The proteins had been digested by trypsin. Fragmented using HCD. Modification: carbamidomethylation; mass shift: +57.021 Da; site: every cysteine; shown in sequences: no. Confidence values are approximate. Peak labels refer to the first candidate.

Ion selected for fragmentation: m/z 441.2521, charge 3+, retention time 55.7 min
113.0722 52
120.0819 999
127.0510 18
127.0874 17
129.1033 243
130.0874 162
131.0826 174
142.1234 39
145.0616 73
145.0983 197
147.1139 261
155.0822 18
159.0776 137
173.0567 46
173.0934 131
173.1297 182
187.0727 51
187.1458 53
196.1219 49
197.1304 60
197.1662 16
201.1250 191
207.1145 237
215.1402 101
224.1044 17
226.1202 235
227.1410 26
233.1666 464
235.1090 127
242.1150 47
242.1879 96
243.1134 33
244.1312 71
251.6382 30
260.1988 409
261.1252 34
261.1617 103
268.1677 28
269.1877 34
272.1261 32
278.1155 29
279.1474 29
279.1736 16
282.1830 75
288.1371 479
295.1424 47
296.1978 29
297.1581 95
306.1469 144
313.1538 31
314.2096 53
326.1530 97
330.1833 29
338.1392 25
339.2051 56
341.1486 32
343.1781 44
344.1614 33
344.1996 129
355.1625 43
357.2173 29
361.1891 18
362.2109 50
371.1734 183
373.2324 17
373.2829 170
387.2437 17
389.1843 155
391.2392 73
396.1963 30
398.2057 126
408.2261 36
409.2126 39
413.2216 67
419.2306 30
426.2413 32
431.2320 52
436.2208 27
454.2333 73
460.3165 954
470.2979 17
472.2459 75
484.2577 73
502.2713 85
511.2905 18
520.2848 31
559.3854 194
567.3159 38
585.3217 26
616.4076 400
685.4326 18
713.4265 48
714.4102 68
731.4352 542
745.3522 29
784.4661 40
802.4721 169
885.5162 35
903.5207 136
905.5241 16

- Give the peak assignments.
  {"y1 +K": 147.1139, "y2 +L": 260.1988, "y3 +L": 373.2829, "y3^2+": 187.1458, "y4 +S": 460.3165, "y5 +V": 559.3854, "y6 +G": 616.4076, "y7 +N(deam)": 731.4352, "y8 +A": 802.4721, "y9 +T": 903.5207, "b2 +AS": 159.0776, "b3 +F": 306.1469, "b4 +I": 419.2306, "b5 +T": 520.2848, "y1-H2O": 129.1033, "y1-NH3": 130.0874, "y2-H2O": 242.1879, "y7-H2O": 713.4265, "y7-NH3": 714.4102, "y7-H2O^2+": 357.2173, "y8-H2O": 784.4661, "y9-H2O": 885.5162, "b3-H2O": 288.1371, "b5-H2O": 502.2713, "b8-H2O": 745.3522, "a2": 131.0826, "a4": 391.2392, "internal-N(deam)G-CO": 145.0616, "internal-TA-CO": 145.0983, "internal-TA-H2O": 155.0822, "internal-N(deam)G": 173.0567, "internal-TA": 173.0934, "internal-SL-CO": 173.1297, "internal-AN(deam)": 187.0727, "internal-IT-H2O": 197.1304, "internal-SL": 201.1250, "internal-SF-CO": 207.1145, "internal-IT": 215.1402, "internal-GVS-H2O": 226.1202, "internal-FI-CO": 233.1666, "internal-SF": 235.1090, "internal-GVS": 244.1312, "internal-FI": 261.1617, "internal-N(deam)GV": 272.1261, "internal-SLL-H2O": 296.1978, "internal-SLL": 314.2096, "internal-FIT-H2O": 344.1996, "internal-FIT": 362.2109, "imm. F": 120.0819}

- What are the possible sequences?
  ASFITAN(deam)GVSLLK
Conf.: very high, 99%